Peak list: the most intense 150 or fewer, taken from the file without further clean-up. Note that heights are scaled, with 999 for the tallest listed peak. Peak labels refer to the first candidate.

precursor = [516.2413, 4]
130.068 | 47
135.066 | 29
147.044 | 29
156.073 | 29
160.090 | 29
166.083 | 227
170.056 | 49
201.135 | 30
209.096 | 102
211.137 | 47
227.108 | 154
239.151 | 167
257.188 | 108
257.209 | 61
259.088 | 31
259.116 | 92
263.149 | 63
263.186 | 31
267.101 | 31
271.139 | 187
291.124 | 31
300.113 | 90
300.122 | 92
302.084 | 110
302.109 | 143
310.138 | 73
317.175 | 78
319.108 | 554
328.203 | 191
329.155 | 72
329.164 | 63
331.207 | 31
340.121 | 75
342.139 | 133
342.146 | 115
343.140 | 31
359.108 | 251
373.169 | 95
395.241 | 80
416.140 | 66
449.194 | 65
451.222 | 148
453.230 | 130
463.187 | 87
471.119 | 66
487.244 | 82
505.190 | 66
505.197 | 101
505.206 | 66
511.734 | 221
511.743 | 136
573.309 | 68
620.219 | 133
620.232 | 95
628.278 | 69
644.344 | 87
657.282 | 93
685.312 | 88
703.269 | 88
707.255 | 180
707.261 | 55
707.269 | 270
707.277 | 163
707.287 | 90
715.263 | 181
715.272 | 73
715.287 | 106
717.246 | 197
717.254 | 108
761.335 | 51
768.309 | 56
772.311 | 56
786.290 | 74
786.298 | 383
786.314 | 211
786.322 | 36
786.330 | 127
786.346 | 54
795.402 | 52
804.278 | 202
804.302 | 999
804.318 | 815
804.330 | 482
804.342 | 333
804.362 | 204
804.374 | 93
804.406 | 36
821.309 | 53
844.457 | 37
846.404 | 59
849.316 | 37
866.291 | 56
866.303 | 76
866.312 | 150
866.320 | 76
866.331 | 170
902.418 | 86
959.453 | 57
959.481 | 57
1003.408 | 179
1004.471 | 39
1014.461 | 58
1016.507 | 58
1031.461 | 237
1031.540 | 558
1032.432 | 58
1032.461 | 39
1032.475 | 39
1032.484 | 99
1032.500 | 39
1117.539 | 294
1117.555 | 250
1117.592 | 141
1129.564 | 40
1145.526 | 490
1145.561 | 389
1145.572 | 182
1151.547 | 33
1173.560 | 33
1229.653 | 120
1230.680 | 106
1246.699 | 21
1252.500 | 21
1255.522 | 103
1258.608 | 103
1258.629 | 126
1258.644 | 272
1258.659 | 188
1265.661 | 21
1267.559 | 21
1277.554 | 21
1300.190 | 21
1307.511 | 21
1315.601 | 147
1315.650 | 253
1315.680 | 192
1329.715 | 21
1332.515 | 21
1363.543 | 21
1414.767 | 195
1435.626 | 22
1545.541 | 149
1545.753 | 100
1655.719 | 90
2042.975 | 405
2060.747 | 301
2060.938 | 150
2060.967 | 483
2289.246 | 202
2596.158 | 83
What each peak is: 342.139 is y3; 505.206 is y4; 620.232 is y5; 707.269 is y6; 804.318 is y7; 487.244 is y12^3+; 373.169 is b3; 1032.484 is b8; 1145.561 is b9; 1258.629 is b10; 786.298 is y7-18; 657.282 is y11-18^2+; 1014.461 is b8-18; 1004.471 is a8; 1117.555 is a9; 511.734 is precursor-18^4+; 343.140 is y3 isotope
Suggested sequence: DKEETKDWILPSDYDHA
How sure: 90%
Elemental formula: C91H132N22O33 | Theoretical neutral mass: 2060.9327 Da | Mass error: +1.6 ppm | Matched intensity: 17% | Backbone bonds with an ion: 9 of 16 | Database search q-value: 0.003 | Protein match: Calumenin (CALU, O43852) | Organism: Homo sapiens | Neutral mass: 2060.936 Da

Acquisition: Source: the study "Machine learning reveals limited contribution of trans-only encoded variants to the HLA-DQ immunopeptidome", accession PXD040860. Taxonomy: Homo sapiens. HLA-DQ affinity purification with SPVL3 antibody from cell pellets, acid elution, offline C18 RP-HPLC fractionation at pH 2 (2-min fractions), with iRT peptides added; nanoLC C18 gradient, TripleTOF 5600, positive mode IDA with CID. Experimental condition: run type: fraction series; material: HLA-homozygous B lymphoblastoid cells; medium: RPMI with 15% fetal bovine serum and sodium pyruvate; extract: HLA-DQ-bound peptides (SPVL3 antibody affinity eluate); fraction: RP-HPLC fraction 21. Protease treatment was omitted before the peptides were measured. The spectra were recorded on TripleTOF 5600.